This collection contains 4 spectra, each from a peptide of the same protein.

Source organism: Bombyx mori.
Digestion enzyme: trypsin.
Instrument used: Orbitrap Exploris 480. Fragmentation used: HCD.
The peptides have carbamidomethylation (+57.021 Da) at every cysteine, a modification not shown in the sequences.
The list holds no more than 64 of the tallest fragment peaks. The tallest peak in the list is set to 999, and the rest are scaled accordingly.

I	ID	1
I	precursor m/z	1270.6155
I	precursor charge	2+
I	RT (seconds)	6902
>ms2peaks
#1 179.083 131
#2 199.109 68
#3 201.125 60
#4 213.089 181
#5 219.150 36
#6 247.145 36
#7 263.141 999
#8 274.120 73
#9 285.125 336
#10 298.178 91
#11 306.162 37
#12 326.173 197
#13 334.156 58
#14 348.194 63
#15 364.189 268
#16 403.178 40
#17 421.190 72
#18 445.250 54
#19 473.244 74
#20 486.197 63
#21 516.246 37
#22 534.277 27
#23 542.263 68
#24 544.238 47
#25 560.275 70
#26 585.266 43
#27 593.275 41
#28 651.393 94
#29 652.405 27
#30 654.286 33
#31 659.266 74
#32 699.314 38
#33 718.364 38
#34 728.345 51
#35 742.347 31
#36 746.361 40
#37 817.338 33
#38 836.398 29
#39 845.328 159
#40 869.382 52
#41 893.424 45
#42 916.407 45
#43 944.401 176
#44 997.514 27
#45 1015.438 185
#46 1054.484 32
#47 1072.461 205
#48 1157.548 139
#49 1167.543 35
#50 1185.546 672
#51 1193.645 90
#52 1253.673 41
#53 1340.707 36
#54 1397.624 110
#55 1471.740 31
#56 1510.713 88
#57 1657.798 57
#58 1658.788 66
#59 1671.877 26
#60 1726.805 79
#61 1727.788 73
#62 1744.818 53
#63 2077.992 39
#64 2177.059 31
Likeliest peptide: MAFGHDGEVAGLPDIFSWFVTPF, good, 90%
Peak annotations: 263.141 [y2], 364.189 [y3], 544.238 [b5], 659.266 [b6], 845.328 [b8], 944.401 [b9], 1015.438 [b10], 1072.461 [b11], 1185.546 [b12], 593.275 [b12(2+)], 1397.624 [b14], 699.314 [b14(2+)], 1510.713 [b15], 1744.818 [b17], 445.250 [y4-H2O], 1167.543 [b12-H2O], 1726.805 [b17-H2O], 516.246 [a5], 817.338 [a8], 916.407 [a9], 1157.548 [a12], 199.109 [internal TP], 201.125 [internal VT], 213.089 [internal PD], 219.150 [internal FV-CO], 247.145 [internal FV], 274.120 [internal SW], 298.178 [internal VTP], 306.162 [internal WF-CO], 326.173 [internal LPD], 334.156 [internal WF], 348.194 [internal IFS], 403.178 [internal FSW-H2O], 421.190 [internal FSW], 473.244 [internal PDIF], 534.277 [internal IFSW], 560.275 [internal PDIFS], 746.361 [internal PDIFSW]

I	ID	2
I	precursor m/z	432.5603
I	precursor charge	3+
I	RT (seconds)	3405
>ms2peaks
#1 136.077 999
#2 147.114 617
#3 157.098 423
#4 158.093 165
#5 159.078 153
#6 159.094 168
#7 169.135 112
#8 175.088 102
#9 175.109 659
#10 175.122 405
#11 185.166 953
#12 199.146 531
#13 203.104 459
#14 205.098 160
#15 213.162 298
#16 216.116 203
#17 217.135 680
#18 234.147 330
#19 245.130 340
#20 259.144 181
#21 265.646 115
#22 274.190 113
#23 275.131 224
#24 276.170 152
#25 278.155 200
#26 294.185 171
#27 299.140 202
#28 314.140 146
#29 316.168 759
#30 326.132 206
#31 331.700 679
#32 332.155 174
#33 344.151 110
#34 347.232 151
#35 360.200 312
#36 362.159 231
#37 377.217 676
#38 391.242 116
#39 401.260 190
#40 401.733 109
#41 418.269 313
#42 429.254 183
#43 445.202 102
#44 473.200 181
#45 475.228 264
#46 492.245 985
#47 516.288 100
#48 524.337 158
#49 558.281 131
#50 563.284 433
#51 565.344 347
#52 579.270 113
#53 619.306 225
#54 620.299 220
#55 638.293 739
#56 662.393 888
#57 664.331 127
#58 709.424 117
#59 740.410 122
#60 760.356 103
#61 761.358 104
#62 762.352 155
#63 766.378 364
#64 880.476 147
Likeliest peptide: VIFGTNTADTTR, firm, 99%
Peak annotations: 175.122 [y1], 276.170 [y2], 377.217 [y3], 492.245 [y4], 563.284 [y5], 664.331 [y6], 213.162 [b2], 158.093 [y1-NH3], 259.144 [y2-NH3], 185.166 [a2]
Apparently also in the isolation window: HHSPVYSVIMK, 3+, precursor 433.23. Ions: 147.114 [y1], 278.155 [y2], 362.159 [b3], 391.242 [y3], 558.281 [b5], 740.410 [y6]

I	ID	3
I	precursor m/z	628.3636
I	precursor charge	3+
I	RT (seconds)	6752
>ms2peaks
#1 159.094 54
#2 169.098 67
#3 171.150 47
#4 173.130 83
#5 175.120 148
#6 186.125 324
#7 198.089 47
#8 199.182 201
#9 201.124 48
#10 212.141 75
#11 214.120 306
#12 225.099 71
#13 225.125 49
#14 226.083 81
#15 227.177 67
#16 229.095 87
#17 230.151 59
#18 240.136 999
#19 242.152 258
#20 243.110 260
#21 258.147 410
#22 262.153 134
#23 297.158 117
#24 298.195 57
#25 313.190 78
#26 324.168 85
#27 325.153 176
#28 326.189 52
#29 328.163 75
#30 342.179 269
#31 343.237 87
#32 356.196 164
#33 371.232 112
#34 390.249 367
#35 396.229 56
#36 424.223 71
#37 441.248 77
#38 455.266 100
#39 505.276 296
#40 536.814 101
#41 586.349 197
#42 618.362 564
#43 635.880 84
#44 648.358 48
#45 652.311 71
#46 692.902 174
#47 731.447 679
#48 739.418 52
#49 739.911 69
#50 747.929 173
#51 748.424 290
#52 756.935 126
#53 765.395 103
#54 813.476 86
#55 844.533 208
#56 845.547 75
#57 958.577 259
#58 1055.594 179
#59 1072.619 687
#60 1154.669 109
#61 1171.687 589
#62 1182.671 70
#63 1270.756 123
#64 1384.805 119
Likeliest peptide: GSIIQNVVNNLIIDKSR, firm, 99%
Peak annotations: 175.120 [y1], 262.153 [y2], 390.249 [y3], 505.276 [y4], 618.362 [y5], 731.447 [y6], 844.533 [y7], 958.577 [y8], 1072.619 [y9], 536.814 [y9(2+)], 1171.687 [y10], 586.349 [y10(2+)], 1270.756 [y11], 635.880 [y11(2+)], 1384.805 [y12], 692.902 [y12(2+)], 756.935 [y13(2+)], 813.476 [y14(2+)], 258.147 [b3], 371.232 [b4], 1055.594 [y9-NH3], 1154.669 [y10-NH3], 747.929 [y13-H2O(2+)], 748.424 [y13-NH3(2+)], 240.136 [b3-H2O], 230.151 [a3], 343.237 [a4], 173.130 [internal SI-CO], 186.125 [internal NV-CO], 199.182 [internal II-CO], 201.124 [internal SI], 214.120 [internal NV], 227.177 [internal II], 229.095 [internal NN], 242.152 [internal IQ], 243.110 [internal QN], 313.190 [internal NVV], 328.163 [internal VNN], 342.179 [internal QNV], 356.196 [internal IQN], 441.248 [internal QNVV], 455.266 [internal IQNV]

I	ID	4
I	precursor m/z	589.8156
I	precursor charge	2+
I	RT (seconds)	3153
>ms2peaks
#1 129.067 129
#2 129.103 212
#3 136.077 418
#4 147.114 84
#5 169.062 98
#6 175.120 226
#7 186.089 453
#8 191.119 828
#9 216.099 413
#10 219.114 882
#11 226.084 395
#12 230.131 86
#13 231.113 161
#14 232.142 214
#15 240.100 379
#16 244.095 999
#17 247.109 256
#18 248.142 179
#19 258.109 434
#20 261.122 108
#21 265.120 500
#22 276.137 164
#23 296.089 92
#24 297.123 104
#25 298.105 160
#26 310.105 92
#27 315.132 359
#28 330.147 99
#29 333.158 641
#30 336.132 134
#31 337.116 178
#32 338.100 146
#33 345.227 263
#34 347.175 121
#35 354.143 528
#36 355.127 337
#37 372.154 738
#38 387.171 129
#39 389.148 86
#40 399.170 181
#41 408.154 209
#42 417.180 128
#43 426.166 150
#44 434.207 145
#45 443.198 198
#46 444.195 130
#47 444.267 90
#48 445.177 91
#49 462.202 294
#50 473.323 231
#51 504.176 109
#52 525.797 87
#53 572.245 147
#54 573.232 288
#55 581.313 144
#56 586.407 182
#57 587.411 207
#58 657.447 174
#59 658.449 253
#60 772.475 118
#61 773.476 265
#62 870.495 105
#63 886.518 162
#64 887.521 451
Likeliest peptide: EYNDALKLGR, firm, 99%
Peak annotations: 175.120 [y1], 232.142 [y2], 345.227 [y3], 473.323 [y4], 586.407 [y5], 657.447 [y6], 772.475 [y7], 886.518 [y8], 389.148 [b3-H2O], 504.176 [b4-H2O], 265.120 [a2], 136.077 [Imm-Y]

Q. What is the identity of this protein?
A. Low molecular mass lipoprotein 4 (LP4, Q00801).

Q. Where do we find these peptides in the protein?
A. GSIIQNVVNNLIIDKSR (62-78), VIFGTNTADTTR (190-201), EYNDALKLGR (223-232), MAFGHDGEVAGLPDIFSWFVTPF (241-263).

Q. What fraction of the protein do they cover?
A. 24%, that is 62 of 263 residues.